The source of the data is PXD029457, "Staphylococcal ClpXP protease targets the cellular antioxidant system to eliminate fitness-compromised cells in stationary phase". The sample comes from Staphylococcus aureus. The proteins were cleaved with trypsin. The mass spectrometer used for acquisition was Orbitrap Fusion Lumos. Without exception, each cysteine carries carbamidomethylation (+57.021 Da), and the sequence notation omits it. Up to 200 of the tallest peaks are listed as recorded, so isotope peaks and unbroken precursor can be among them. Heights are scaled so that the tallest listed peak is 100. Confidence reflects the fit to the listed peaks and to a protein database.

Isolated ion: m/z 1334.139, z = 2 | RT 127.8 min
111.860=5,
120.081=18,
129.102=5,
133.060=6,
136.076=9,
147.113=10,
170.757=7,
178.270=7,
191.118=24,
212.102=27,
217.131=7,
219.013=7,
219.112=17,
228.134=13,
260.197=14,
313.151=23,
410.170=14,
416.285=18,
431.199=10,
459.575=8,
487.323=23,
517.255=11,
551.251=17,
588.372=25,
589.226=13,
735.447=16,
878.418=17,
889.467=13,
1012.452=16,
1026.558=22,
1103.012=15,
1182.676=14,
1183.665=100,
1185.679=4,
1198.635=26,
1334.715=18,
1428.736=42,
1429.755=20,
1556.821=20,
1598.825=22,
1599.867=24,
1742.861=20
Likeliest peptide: AFFDPNTEM(ox)GLTETAYQFTAGVLK, 90%
Calculated monoisotopic mass: 2666.2574 Da; Explained intensity: 51%; Cleavages seen: 11 of 23; Neutral mass: 2666.263 Da; Stretches of unproven order: A1-F2, F3-M9, G10-L11, T12-E13, T14-A15, Y16-Q17, G21-V22
Ion assignments:
F immonium 120.08
y1-H2O 129.10
Y immonium 136.08
y1 147.11
a2 191.12
PN internal 212.10
b2 219.11
AGV internal 228.13
y2 260.20
PNT internal 313.15
FFD internal 410.17
y4 416.29
y5 487.32
y6 588.37
PNTEM(ox) internal 589.23
y7 735.45
y9 1026.56
y11 1198.64
y13 1428.74
y15 1598.83